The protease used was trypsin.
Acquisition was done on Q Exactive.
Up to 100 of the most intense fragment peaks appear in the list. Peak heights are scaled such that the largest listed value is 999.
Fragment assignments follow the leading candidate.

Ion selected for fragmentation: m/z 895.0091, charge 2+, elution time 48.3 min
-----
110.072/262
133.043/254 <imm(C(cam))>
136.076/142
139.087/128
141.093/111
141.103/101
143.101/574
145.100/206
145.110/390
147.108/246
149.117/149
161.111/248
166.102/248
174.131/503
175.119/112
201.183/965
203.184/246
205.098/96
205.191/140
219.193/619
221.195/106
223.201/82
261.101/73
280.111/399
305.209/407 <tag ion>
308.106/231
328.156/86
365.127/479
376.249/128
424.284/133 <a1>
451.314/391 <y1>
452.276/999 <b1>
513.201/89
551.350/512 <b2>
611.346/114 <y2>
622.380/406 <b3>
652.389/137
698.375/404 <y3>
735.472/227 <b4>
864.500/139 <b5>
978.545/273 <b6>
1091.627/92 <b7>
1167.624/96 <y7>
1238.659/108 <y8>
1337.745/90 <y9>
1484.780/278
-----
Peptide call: (itraq8)-FVALENISC(cam)K(itraq8) - firm, 99%
PTMs: an iTRAQ 8-plex tag on the N-terminus, carbamidomethylation on C9 and an iTRAQ 8-plex tag on K10 | Molecular formula: C66[13C]14H133N19[15N]2O22S | Mass error: -1.6 ppm | Bond coverage: 9 of 9 | Residues the ladder does not order: none